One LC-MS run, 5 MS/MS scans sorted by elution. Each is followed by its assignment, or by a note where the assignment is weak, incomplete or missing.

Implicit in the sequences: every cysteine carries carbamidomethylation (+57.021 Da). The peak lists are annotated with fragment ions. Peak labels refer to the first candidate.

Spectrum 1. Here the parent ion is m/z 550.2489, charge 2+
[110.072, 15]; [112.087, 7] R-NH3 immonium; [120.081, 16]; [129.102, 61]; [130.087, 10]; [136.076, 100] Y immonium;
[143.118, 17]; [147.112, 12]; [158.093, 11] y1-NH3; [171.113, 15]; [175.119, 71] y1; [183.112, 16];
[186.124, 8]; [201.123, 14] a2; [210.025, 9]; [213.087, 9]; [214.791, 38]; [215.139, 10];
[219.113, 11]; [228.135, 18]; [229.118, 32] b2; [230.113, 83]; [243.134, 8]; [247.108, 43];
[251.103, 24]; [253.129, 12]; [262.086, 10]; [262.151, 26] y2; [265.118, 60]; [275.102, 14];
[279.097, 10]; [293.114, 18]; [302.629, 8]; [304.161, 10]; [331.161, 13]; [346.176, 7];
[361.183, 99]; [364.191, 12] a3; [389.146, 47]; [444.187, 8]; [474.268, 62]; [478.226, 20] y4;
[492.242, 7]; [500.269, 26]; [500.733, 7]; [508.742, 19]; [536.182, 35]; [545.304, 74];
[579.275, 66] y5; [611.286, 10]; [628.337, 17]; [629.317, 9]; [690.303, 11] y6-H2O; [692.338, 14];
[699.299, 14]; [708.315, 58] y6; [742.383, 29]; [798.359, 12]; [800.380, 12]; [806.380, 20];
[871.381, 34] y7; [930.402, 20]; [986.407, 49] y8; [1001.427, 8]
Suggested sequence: LN(deam)YETSESR
Chance of being right: 99%
Precursor mass error: +0.3 ppm
Share of listed intensity explained: 31%
Neutral mass: 1098.483 Da

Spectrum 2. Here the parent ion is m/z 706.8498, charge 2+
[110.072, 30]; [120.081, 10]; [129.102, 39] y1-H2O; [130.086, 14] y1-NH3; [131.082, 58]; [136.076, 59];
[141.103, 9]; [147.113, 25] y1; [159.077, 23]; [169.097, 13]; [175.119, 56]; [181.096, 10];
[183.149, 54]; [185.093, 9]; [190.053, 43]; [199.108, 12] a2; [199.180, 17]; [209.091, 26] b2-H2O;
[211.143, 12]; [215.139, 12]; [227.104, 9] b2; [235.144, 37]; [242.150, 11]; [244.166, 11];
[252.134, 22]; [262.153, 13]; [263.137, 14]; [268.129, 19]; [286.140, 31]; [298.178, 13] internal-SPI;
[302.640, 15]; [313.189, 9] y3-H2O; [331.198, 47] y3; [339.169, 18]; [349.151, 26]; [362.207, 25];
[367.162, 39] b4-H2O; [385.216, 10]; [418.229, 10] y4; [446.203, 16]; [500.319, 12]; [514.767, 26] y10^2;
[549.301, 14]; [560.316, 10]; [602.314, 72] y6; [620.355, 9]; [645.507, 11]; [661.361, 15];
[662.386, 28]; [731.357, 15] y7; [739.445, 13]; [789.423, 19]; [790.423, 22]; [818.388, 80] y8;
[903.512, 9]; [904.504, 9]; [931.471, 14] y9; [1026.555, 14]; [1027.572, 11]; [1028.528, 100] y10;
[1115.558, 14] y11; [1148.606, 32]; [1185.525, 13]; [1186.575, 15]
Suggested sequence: EPASPISEPSSPSK
Chance of being right: 99%
Precursor mass error: +1.4 ppm
Share of listed intensity explained: 37%
Neutral mass: 1411.685 Da

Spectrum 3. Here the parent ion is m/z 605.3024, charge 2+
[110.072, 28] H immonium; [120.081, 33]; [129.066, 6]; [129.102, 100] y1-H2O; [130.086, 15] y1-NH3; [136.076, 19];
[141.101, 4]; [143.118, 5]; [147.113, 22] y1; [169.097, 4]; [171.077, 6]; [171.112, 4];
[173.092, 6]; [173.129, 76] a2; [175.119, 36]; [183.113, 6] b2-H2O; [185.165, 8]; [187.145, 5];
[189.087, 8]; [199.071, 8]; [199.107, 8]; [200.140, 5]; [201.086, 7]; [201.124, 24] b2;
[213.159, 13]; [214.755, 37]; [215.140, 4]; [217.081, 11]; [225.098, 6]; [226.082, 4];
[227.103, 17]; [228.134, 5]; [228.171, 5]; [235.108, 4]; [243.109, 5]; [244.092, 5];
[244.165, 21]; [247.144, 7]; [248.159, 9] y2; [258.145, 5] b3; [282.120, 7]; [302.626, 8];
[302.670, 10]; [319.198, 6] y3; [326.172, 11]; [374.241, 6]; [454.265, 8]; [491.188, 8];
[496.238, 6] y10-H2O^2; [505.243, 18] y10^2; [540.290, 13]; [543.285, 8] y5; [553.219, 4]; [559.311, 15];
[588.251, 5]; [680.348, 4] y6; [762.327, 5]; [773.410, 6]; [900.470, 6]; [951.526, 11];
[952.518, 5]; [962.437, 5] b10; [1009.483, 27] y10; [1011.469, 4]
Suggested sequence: TVGGTNHSHATK
Chance of being right: 99%
Precursor mass error: +0.4 ppm
Share of listed intensity explained: 44%
Neutral mass: 1208.590 Da

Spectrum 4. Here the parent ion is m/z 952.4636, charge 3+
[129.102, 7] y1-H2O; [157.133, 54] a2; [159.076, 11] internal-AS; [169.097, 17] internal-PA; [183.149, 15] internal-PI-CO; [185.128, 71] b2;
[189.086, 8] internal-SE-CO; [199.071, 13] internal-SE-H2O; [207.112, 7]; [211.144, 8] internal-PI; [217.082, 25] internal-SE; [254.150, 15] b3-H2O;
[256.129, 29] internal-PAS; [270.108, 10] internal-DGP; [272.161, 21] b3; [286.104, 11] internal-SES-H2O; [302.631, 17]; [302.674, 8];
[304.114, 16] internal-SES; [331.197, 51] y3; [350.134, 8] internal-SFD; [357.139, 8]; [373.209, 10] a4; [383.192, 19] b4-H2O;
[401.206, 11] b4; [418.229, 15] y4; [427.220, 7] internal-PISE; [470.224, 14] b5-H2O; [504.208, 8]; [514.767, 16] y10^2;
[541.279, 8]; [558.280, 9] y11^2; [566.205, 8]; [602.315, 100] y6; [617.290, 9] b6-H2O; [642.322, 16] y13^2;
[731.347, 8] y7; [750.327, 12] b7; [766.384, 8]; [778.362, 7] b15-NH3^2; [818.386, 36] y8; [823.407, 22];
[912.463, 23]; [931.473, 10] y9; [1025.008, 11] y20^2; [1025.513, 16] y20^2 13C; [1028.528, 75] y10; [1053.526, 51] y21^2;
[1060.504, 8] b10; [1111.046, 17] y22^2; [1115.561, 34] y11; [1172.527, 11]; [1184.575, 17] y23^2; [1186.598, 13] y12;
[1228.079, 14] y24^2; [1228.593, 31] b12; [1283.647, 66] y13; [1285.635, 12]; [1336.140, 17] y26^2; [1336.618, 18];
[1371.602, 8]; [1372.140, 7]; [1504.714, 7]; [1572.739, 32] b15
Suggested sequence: IASESFDGPRPAQSEPASPISEPSSPSK
Chance of being right: 75%
Neutral mass: 2854.369 Da

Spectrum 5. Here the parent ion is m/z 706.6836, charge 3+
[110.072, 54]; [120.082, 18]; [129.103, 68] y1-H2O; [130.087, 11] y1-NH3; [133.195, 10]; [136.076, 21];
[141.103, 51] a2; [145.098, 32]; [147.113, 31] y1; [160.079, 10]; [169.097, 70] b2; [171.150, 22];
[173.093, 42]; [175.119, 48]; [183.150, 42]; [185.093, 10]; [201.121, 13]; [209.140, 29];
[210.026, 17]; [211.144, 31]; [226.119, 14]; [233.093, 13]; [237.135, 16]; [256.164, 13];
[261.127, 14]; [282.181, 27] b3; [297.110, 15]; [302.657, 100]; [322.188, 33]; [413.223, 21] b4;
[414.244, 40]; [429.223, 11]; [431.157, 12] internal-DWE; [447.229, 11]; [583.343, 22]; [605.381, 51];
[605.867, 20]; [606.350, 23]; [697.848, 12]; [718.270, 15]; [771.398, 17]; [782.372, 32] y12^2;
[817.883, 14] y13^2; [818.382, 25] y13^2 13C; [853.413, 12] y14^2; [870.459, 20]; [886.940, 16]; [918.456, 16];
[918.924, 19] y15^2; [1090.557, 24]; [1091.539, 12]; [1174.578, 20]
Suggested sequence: APLMAAPDWEEKEM(diox)ALRK
Chance of being right: 20%
Also possible: APLMAAPDW(diox)EEKEMALRK (15%)
Localization is not certain.
Neutral mass: 2117.029 Da

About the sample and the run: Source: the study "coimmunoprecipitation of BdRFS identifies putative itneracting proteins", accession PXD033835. Taxon: Brachypodium distachyon. Co-IP eluates run briefly on 12.5% SDS-PAGE, excised as single band, reduced, alkylated, in-gel trypsin digested; nanoLC on C18 PepMap 25 cm, 30 min gradient; Q Exactive HF-X top-15 DDA with HCD. Sample conditions: material: leaf; health: healthy; extract: co-immunoprecipitation eluate, in-gel trypsin digest. Protein cleavage by trypsin. Frag. method: HCD.